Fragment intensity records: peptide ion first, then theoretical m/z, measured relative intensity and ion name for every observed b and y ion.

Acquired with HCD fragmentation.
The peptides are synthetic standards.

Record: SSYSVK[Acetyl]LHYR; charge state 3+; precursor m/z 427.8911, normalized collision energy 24
175.071	23	b2
175.119	5	y1
238.124	1	y3²⁺
338.135	2	b3
338.182	14	y2
379.719	20	y5²⁺
429.253	32	y6²⁺
472.769	98	y7²⁺
475.241	22	y3
554.301	100	y8²⁺
588.325	26	y4
597.817	20	y9²⁺
758.431	28	y5
857.499	9	y6
944.531	10	y7